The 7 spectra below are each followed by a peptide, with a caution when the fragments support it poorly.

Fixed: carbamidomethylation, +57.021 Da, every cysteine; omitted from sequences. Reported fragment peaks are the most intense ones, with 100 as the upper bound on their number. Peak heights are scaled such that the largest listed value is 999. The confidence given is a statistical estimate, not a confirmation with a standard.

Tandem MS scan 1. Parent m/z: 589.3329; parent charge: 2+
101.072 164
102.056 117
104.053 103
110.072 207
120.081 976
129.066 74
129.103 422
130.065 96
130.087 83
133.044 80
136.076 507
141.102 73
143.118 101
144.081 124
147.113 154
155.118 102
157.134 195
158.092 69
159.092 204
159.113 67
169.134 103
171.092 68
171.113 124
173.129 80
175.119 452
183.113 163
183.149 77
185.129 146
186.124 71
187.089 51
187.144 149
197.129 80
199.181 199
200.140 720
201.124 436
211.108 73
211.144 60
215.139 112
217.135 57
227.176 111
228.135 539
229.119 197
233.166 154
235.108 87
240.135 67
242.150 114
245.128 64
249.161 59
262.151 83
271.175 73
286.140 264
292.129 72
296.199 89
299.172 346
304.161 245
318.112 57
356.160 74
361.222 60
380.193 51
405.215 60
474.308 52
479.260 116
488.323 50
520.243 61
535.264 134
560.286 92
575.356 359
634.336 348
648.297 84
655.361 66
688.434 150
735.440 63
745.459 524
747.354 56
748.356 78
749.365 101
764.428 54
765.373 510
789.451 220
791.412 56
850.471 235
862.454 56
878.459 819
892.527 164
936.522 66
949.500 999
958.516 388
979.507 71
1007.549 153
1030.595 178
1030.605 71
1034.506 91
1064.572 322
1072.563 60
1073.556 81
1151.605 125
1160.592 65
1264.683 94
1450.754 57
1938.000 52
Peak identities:
175.119	y1+ +R
488.323	y4+ +TVL
575.356	y5+ +S
688.434	y6+ +I
745.459	y7+ +G
892.527	y8+ +F
1007.549	y9+ +D
1064.572	y10+ +G
171.113	b2+ +LG
286.140	b3+ +D
158.092	y1-NH3+
271.175	y2-NH3+
143.118	a2+
405.215	internal FGIS
120.081	imm(F)
Leading candidate: LGDFGISTVLR
Match probability: 99%
Competing matches: none

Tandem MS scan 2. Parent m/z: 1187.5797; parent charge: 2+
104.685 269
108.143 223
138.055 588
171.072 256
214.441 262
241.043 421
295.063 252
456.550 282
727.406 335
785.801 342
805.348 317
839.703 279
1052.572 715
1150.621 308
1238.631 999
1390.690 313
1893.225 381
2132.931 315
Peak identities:
727.406	y7+
1052.572	y10+ +PVE
1238.631	y12+ +GE
Leading candidate: ENASLMTELFGEPVEVADGLPR
Match probability: 60%
Competing matches: something unlisted (40%)

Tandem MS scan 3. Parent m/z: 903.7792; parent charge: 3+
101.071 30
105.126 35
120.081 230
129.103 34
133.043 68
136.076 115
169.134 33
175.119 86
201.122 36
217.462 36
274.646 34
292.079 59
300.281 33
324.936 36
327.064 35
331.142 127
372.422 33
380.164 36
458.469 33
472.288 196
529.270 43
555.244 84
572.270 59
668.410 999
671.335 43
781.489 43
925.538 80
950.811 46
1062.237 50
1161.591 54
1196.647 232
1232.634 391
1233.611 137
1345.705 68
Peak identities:
175.119	y1+ +R
472.288	y4+ +PSL
668.410	y6+ +PV
781.489	y7+ +I
925.538	y9+ +GS
1196.647	y12+ +PSS
1233.611	y23++
572.270	b6+
671.335	b7+ +V
555.244	b6-NH3+
201.122	internal SI
331.142	internal QAM
101.071	imm(Q)
120.081	imm(F)
136.076	imm(Y)
Leading candidate: TAADNVVSYQAMDFPSSGSIPVPSLR
Match probability: 90%
Competing matches: none

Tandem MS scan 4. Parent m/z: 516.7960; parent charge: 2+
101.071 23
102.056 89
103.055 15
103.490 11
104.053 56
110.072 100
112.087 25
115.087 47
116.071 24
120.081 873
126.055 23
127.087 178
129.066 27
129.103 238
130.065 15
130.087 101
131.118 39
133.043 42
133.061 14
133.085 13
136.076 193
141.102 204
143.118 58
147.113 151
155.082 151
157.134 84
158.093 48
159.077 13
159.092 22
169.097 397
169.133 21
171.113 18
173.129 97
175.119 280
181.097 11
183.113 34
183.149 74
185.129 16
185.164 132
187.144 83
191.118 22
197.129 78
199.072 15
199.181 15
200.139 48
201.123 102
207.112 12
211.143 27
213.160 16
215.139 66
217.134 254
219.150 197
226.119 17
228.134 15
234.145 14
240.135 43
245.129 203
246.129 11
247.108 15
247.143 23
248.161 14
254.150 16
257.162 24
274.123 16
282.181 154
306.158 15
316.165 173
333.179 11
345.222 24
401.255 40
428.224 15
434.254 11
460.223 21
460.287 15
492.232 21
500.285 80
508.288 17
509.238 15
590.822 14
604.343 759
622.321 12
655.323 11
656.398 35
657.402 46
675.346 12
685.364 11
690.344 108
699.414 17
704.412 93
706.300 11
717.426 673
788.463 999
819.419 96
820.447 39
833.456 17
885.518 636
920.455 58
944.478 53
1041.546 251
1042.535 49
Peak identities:
175.119	y1+ +R
460.287	y4+ +SVV
604.343	y6+ +SG
717.426	y7+ +L
788.463	y8+ +A
885.518	y9+ +P
245.129	b2+ +FP
316.165	b3+ +A
158.093	y1-NH3+
257.162	y2-NH3+
500.285	y5-NH3+
699.414	y7-H2O+
434.254	y9-H2O++
217.134	a2+
508.288	p-NH3++
141.102	internal PA-CO
157.134	internal AL-CO
169.097	internal PA
173.129	internal LS-CO
183.113	internal LS-H2O
185.129	internal AL
201.123	internal LS
282.181	internal PAL
112.087	imm(R-NH3)
120.081	imm(F)
Leading candidate: FPALSGSVVR
Match probability: 99%
Competing matches: none

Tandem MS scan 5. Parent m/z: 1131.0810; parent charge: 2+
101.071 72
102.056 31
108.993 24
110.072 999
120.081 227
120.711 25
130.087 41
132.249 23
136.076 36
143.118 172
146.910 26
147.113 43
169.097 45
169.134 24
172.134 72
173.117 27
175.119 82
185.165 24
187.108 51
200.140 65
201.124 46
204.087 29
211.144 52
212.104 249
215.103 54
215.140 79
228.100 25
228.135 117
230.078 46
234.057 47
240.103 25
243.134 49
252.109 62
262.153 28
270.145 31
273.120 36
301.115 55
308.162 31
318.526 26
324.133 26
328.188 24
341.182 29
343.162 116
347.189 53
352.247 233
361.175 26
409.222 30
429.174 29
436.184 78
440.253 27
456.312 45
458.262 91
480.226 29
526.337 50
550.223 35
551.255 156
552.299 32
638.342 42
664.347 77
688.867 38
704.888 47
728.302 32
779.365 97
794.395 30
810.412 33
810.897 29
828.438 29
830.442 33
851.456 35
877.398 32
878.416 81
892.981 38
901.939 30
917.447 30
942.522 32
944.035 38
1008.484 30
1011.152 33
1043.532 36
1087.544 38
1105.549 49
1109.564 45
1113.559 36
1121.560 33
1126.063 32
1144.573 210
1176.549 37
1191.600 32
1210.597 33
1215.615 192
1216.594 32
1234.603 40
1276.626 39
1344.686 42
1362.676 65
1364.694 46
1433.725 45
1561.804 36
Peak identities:
175.119	y1+ +R
552.299	y4+ +FMV
1043.532	y8+
1144.573	y9+ +T
1215.615	y10+ +A
1362.676	y11+ +F
1561.804	y13+ +QA
458.262	b5+
828.438	b8+ +IEQ
1433.725	b14+
1344.686	y11-H2O+
228.100	b3-H2O+
341.182	b4-H2O+
440.253	b5-H2O+
101.071	imm(Q)
102.056	imm(E)
120.081	imm(F)
136.076	imm(Y)
Leading candidate: TGSLVIEQAFATTNYIFMVR
Match probability: 99%
Competing matches: none

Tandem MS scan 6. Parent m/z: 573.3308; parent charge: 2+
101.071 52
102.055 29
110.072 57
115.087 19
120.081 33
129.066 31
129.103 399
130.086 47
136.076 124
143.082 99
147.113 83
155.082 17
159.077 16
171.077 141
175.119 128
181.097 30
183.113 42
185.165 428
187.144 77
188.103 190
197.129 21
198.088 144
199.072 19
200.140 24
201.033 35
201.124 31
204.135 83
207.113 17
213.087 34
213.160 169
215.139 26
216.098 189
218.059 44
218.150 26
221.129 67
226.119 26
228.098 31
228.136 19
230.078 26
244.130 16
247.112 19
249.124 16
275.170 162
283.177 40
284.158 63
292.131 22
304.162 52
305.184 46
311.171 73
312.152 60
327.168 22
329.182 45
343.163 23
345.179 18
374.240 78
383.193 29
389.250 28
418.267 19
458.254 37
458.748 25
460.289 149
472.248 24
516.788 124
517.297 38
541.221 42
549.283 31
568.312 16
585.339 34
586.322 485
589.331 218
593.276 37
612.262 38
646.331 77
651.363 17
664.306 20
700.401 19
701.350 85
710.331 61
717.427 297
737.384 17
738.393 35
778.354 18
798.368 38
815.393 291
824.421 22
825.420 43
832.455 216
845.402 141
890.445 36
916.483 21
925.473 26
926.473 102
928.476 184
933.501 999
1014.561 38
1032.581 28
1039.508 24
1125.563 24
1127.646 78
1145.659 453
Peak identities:
175.119	y1+ +R
389.250	y3+ +LT
460.289	y4+ +A
589.331	y5+ +E
717.427	y6+ +K
832.455	y7+ +D
933.501	y8+ +T
516.788	y9++ +V
213.160	b2+ +LV
700.401	y6-NH3+
916.483	y8-NH3+
458.254	y8-H2O++
1014.561	y9-H2O+
185.165	a2+
1145.659	p+
311.171	internal KEA-H2O
327.168	internal TDK-H2O
329.182	internal KEA
345.179	internal TDK
102.055	imm(E)
Leading candidate: LVTDKEALTR
Match probability: 99%
Competing matches: none

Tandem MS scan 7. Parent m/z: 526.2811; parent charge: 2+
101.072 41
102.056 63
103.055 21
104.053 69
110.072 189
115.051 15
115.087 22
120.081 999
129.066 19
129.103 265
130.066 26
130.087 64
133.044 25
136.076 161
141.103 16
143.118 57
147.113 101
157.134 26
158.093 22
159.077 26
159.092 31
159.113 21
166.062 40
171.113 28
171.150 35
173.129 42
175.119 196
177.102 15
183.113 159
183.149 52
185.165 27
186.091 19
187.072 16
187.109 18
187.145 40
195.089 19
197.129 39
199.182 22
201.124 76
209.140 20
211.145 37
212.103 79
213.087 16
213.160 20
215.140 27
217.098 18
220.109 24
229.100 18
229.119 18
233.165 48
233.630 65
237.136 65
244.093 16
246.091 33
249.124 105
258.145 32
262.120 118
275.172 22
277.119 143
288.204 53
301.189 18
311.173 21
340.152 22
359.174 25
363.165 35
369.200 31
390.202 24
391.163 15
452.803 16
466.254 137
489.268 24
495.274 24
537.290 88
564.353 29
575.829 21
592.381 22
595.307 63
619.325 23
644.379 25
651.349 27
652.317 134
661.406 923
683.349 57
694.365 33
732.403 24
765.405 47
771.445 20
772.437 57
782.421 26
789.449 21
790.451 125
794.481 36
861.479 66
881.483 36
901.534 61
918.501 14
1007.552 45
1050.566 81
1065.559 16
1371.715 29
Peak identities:
175.119	y1+ +R
288.204	y2+ +L
564.353	y4+ +LY
661.406	y5+ +P
790.451	y6+ +E
115.051	b2+ +GG
262.120	b3+ +F
391.163	b4+ +E
158.093	y1-NH3+
644.379	y5-NH3+
772.437	y6-H2O+
363.165	a4+
183.149	internal PL-CO
211.145	internal PL
249.124	internal FE-CO
277.119	internal FE
102.056	imm(E)
120.081	imm(F)
136.076	imm(Y)
Leading candidate: GGFEPLYLR
Match probability: 99%
Competing matches: none

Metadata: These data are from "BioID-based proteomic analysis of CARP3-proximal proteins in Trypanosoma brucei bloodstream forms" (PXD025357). Source organism: Trypanosoma brucei. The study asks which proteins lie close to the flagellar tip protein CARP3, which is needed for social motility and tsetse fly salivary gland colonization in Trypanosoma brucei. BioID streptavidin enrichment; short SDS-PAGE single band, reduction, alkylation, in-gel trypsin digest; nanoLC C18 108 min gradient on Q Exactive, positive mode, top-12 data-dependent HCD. Digest: trypsin. Spectra were acquired on Q Exactive. The peak lists were processed by MaxQuant, which moves fragments of known charge to their 1+ m/z.